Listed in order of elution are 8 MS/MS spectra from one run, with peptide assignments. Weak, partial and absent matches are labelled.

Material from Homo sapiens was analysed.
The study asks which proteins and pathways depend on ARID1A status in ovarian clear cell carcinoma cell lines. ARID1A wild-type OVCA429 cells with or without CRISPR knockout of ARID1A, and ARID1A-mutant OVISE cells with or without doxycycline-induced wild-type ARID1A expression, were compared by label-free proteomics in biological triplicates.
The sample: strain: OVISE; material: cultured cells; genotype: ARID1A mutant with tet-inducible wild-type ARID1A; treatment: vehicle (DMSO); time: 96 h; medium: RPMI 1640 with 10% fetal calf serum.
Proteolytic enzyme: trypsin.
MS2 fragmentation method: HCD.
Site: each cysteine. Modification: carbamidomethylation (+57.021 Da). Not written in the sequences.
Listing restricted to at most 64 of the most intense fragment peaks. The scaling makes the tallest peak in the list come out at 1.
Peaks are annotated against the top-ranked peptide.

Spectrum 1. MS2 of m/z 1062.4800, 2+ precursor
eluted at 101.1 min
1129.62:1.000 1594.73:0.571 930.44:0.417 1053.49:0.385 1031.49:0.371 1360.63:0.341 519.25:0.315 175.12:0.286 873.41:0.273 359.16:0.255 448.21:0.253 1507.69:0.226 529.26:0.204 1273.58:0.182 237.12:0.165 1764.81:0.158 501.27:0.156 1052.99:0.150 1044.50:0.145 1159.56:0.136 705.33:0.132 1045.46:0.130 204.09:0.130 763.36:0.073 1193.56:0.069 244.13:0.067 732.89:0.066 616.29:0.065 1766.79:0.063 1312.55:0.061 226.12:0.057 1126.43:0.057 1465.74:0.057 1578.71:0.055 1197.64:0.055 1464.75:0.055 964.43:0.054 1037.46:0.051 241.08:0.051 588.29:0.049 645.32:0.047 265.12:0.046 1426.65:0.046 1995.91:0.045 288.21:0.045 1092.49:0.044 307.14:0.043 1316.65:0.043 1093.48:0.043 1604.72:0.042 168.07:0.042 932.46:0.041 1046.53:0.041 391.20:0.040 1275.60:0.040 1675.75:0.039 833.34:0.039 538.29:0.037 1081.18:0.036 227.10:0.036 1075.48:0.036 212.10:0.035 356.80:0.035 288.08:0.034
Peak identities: 175.12 y1 +R | 391.20 y3 +SE | 448.21 y4 +G | 519.25 y5 +A | 705.33 y6 +W | 873.41 y8 +PA | 930.44 y9 +G | 1031.49 y10 +T | 1159.56 y11 +Q | 1273.58 y12 +N | 1360.63 y13 +S | 1507.69 y14 +F | 1594.73 y15 +S | 1764.81 y17 +GI | 244.13 b2 +KD | 359.16 b3 +D | 529.26 b5 +GI | 616.29 b6 +S | 763.36 b7 +F | 964.43 b9 +SN | 1092.49 b10 +Q | 1193.56 b11 +T | 1604.72 b15 | 1675.75 b16 +A | 226.12 b2-H2O | 227.10 b2-NH3 | 1075.48 b10-NH3 | 501.27 a5 | 588.29 a6 | 1052.99 prec-H2O++ | 1053.49 prec-NH3++ | 288.08 int(DDG)
Likeliest peptide: KDDGISFSNQTGPAWAGSER at M+1 - 0.90
Calculated mass: 2121.9716 Da
Explained intensity: 66%
Backbone bonds with an ion: 15 of 19
Protein: Eukaryotic translation initiation factor 2 subunit 2 (EIF2S2, P20042)

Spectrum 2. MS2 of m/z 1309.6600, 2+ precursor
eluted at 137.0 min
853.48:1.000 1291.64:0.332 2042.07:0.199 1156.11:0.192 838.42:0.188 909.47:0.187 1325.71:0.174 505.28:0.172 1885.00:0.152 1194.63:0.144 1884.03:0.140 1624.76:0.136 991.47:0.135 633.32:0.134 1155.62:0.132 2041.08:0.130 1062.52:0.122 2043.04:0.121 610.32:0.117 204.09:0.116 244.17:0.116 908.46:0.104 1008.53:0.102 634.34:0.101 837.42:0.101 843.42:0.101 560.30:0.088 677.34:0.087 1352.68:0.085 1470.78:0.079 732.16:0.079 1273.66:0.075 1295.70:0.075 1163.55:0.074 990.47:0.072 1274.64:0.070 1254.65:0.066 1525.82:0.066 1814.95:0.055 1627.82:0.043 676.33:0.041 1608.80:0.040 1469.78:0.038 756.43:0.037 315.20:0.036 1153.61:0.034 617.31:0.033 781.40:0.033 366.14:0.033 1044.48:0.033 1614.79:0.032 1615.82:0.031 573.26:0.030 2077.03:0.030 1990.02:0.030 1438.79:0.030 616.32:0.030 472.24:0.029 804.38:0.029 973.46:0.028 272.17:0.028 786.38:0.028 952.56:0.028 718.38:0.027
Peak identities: 244.17 y2 +PK | 315.20 y3 +A | 560.30 y6 +SSA | 756.43 y8 +PV | 853.48 y9 +P | 952.56 y10 +V | 1153.61 y12 +NS | 1254.65 y13 +T | 1325.71 y14 +A | 1438.79 y15 +I | 1525.82 y16 +S | 1814.95 y19 +GMT | 843.42 b10-H2O
Likeliest peptide: TVGTALSSSGMTSIATNSVPPVSSAAPK - 0.90
Calculated mass: 2617.3269 Da
Explained intensity: 28%
Backbone bonds with an ion: 12 of 27
Protein: YTH domain-containing family protein 3 (YTHDF3, Q7Z739)

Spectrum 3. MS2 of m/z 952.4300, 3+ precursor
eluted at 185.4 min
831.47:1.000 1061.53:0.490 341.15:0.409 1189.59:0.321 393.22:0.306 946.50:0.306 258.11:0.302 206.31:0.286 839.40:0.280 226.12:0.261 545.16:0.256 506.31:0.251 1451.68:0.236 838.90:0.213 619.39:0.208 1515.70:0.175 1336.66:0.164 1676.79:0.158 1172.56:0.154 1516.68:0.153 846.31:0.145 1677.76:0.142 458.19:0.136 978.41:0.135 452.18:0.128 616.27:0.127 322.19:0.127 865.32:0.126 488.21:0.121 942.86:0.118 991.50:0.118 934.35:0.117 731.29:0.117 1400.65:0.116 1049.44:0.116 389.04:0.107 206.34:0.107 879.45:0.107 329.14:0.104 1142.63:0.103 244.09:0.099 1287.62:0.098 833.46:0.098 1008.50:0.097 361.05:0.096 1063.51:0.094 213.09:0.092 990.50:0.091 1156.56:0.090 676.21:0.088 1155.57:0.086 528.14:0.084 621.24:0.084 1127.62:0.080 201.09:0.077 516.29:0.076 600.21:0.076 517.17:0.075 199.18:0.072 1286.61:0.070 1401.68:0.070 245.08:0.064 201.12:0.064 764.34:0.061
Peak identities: 322.19 y2 +FR | 393.22 y3 +A | 506.31 y4 +I | 619.39 y5 +I | 831.47 y7 +PD | 946.50 y8 +D | 1061.53 y9 +D | 1189.59 y10 +Q | 1336.66 y11 +F | 1451.68 y12 +D | 1676.79 y14 +PQ | 838.90 y14++ | 258.11 b3 +DAA | 329.14 b4 +A | 458.19 b5 +E | 621.24 b6 +Y | 865.32 b8 +DE | 978.41 b9 +L | 1049.44 b10 +A | 1172.56 y10-NH3 | 201.09 int(AE) | 213.09 int(DP) | 226.12 int(PQ) | 244.09 int(QD) | 245.08 int(DE) | 341.15 int(PQD) | 488.21 int(PQDF) | 616.27 int(PQDFQ) | 839.40 y14++ isotope
Likeliest peptide: DAAAEYDELAEPQDFQDDPDIIAFR at M+1 - 0.90
Calculated mass: 2853.2617 Da
Explained intensity: 63%
Backbone bonds with an ion: 18 of 24
Protein: Dynactin subunit 4 (DCTN4, Q9UJW0)

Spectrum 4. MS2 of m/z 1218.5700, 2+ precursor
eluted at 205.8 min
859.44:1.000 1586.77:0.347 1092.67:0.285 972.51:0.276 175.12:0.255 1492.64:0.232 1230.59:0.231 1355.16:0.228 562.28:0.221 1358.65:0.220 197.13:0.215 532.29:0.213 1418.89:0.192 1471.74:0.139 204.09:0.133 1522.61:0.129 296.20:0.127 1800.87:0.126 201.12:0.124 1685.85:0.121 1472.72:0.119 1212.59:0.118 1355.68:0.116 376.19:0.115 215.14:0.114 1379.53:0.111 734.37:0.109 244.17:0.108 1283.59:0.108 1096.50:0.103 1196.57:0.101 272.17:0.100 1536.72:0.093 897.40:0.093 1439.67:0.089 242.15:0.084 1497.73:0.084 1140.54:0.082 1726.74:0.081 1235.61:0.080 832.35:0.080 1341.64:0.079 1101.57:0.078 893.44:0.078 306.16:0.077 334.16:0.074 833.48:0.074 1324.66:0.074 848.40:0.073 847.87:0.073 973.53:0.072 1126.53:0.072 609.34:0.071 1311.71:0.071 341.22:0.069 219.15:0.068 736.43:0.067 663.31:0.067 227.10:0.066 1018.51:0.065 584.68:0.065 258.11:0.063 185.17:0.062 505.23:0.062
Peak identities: 175.12 y1 +R | 562.28 y4 +WNS | 859.44 y7 +PSL | 972.51 y8 +L | 1101.57 y9 +E | 1230.59 y10 +E | 1358.65 y11 +Q | 1471.74 y12 +L | 1586.77 y13 +D | 1685.85 y14 +V | 1800.87 y15 +N[+0.9840] | 376.19 b3 +VFE | 505.23 b4 +E | 1212.59 y10-H2O | 1341.64 y11-NH3 | 832.35 b7-H2O | 219.15 a2 | 201.12 int(SL) | 242.15 int(LQ) | 258.11 int(QE)
Likeliest peptide: VFEEMN[+0.9840]VDLQEELPSLWNSR - 0.98
Calculated mass: 2435.1315 Da
Explained intensity: 45%
Backbone bonds with an ion: 13 of 19
Protein: Myc box-dependent-interacting protein 1 (BIN1, O00499)

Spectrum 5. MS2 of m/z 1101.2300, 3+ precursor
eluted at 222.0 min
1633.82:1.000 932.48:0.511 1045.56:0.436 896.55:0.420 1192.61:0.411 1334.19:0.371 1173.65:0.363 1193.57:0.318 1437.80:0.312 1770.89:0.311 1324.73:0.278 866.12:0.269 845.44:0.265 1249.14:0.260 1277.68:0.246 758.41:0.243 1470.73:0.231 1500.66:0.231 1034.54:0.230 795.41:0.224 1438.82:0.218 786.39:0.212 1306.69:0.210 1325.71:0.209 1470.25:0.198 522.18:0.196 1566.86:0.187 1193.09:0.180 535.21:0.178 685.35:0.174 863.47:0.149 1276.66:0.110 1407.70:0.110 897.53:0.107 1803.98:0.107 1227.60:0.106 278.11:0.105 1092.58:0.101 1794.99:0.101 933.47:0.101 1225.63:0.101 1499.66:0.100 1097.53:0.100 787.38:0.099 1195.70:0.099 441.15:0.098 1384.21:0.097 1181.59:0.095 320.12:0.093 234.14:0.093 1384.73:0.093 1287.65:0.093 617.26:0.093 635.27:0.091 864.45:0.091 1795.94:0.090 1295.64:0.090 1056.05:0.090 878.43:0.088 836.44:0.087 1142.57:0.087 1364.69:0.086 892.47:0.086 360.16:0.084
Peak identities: 863.47 y7 | 1633.82 y14 | 1770.89 y15 +H | 1056.05 y18++ +VQL | 1192.61 y21++ +TGD | 1249.14 y22++ +L | 1334.19 y24++ +GL | 535.21 b5 | 933.47 y16-H2O++ | 617.26 b6-NH3 | 320.12 int(FGD)
Likeliest peptide: NTFGDVGLLTGDVQLHPEASCLIMTTEILR at M+1 - 0.90
Calculated mass: 3299.6530 Da
Explained intensity: 25%
Backbone bonds with an ion: 8 of 29
Protein: Superkiller complex protein 2 (SKIC2, Q15477)

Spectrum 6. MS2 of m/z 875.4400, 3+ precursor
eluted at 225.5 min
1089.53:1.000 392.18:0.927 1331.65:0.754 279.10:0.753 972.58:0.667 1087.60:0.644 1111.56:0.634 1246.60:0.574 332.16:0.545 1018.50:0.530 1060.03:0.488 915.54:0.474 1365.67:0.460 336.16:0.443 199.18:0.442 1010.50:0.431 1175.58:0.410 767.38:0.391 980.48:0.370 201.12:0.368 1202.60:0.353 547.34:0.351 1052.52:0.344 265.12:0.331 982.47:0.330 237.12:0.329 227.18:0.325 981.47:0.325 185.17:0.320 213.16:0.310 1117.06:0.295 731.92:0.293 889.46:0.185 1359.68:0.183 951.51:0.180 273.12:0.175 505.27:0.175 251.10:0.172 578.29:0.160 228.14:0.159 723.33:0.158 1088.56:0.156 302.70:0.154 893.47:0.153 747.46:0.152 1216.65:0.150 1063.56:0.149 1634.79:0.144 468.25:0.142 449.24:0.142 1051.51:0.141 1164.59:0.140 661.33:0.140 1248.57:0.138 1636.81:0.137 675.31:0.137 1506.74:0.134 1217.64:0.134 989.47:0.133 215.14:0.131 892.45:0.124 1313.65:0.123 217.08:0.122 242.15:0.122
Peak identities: 989.47 y7 | 1175.58 y9 +SV | 1246.60 y10 +A | 1359.68 y11 +L | 1506.74 y12 +F | 1634.79 y13 +Q | 1010.50 y17++ | 1060.03 y18++ +V | 279.10 b2 +YD | 392.18 b3 +L | 505.27 b4 +L | 1051.51 y18-NH3++ | 1164.59 y20-NH3++ | 251.10 a2 | 273.12 int(SNA)
Likeliest peptide: YDLLVSNAIQFLASVCERPHYK at M+1 - 0.85
Calculated mass: 2622.3264 Da
Explained intensity: 25%
Backbone bonds with an ion: 10 of 21
Protein: Exportin-2 (CSE1L, P55060)

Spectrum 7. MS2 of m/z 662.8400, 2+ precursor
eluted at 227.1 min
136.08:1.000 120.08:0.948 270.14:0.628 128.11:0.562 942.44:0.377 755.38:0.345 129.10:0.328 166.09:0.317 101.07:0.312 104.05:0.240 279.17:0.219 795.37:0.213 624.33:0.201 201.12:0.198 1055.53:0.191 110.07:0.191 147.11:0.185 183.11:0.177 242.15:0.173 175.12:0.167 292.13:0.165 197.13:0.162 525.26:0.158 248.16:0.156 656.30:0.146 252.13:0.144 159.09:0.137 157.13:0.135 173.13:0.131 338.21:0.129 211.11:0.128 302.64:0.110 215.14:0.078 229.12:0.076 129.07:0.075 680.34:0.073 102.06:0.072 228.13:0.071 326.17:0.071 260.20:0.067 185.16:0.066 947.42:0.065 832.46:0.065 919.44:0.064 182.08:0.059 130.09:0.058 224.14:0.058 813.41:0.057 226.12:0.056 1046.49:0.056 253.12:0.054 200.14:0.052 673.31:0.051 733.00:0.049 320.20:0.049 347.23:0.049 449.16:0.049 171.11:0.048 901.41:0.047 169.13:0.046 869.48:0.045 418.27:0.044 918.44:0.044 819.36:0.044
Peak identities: 147.11 y1 +K | 248.16 y2 +T | 347.23 y3 +V | 418.27 y4 +A | 680.34 y6 +MM | 795.37 y7 +D | 942.44 y8 +F | 1055.53 y9 +I | 270.14 b2 +[+42.0106]-LN | 129.10 y1-H2O | 130.09 y1-NH3 | 252.13 b2-H2O | 253.12 b2-NH3 | 128.11 a1 | 242.15 a2 | 104.05 imm M | 120.08 imm F
Likeliest peptide: [+42.0106]-LNIFDMMAVTK - 0.99
Calculated mass: 1323.6567 Da
Explained intensity: 42%
Backbone bonds with an ion: 8 of 10
Protein: Small ribosomal subunit protein mS31 (MRPS31, Q92665)

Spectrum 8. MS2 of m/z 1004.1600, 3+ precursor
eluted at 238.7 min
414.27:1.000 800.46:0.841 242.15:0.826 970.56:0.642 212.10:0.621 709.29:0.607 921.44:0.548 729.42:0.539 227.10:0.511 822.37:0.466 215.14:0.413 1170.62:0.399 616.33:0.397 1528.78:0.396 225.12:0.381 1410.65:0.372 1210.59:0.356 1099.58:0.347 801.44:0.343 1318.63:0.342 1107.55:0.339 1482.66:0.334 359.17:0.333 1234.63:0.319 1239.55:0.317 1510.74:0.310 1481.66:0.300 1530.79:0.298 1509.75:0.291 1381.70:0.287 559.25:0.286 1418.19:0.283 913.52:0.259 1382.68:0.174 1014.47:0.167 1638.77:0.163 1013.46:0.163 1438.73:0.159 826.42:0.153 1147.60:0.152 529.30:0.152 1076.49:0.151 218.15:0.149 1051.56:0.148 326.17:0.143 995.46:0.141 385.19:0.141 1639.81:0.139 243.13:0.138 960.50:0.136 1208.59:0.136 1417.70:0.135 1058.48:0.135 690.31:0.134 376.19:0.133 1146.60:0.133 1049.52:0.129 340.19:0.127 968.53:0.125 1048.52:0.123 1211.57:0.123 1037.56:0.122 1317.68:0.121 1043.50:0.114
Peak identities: 218.15 y2 +AK | 414.27 y4 +PV | 529.30 y5 +D | 616.33 y6 +S | 729.42 y7 +L | 800.46 y8 +A | 913.52 y9 +I | 970.56 y10 +G | 1099.58 y11 +E | 1170.62 y12 +A | 1317.68 y13 +F | 1528.78 y15 +PN | 243.13 b2 +EL | 826.42 b7 | 1318.63 b11 | 1481.66 b12 +Y | 225.12 b2-H2O | 215.14 a2 | 242.15 int(GIA) | 359.17 int(PNF) | 1482.66 b12 isotope
Likeliest peptide: ELPEPLFTDEFYPNFAEGIALSDPVAK at M+1 - 0.80; else ELPEPLFTDEFYPN[+0.9840]FAEGIALSDPVAK - 0.05
The 1 Da shift has two readings: isotope or deamidation.
Protein: Breakpoint cluster region protein (BCR, P11274)